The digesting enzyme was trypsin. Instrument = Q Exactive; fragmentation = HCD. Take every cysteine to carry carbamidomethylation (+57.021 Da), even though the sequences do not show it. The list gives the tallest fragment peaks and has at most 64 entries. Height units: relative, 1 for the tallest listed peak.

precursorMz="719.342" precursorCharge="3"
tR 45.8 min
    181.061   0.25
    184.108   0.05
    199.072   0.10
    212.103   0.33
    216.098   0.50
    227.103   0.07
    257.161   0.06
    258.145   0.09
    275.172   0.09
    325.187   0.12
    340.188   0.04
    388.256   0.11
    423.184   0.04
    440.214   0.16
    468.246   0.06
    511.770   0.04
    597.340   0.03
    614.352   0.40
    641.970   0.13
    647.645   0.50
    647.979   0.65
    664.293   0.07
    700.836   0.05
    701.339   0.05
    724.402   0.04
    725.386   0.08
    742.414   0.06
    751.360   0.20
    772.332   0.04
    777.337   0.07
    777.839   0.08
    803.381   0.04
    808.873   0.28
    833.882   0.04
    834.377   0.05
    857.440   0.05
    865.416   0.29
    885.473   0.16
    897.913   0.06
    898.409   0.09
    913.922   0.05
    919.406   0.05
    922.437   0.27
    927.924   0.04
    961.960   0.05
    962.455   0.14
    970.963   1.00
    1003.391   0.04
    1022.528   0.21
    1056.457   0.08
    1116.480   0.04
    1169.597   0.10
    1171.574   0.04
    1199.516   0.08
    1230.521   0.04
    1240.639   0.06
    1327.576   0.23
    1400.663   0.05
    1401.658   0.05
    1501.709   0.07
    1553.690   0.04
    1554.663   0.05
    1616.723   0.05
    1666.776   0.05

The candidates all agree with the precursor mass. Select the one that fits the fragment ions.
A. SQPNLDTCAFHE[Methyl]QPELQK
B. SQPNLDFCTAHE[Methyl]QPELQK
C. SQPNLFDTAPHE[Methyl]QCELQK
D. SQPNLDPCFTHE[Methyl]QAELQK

The answer is A. b and y ions with a match: 18 for A, 15 for B, 8 for C and 10 for D.

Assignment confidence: 90%
Peak labels:
| m/z | ion |
|---|---|
| 184.108 | internal PN-CO |
| 199.072 | b2-NH3 |
| 212.103 | internal PN |
| 216.098 | b2 |
| 227.103 | internal PE |
| 257.161 | y2-H2O |
| 258.145 | y2-NH3 |
| 275.172 | y2 |
| 325.187 | internal PNL |
| 340.188 | internal PEL |
| 388.256 | y3 |
| 440.214 | internal PNLD |
| 468.246 | internal QPEL |
| 511.770 | y8++ |
| 614.352 | y5 |
| 647.645 | y16+++ |
| 647.979 | y16+++ isotope |
| 700.836 | y11++ |
| 701.339 | y11++ isotope |
| 724.402 | y6-H2O |
| 725.386 | y6-NH3 |
| 742.414 | y6 |
| 751.360 | y12++ |
| 808.873 | y13++ |
| 865.416 | y14++ |
| 885.473 | y7 |
| 913.922 | y15-NH3++ |
| 922.437 | y15++ |
| 961.960 | y16-H2O++ |
| 962.455 | y16-NH3++ |
| 970.963 | y16++ |
| 1022.528 | y8 |
| 1116.480 | b10-H2O |
| 1169.597 | y9 |
| 1240.639 | y10 |
| 1400.663 | y11 |
| 1401.658 | y11 isotope |
| 1501.709 | y12 |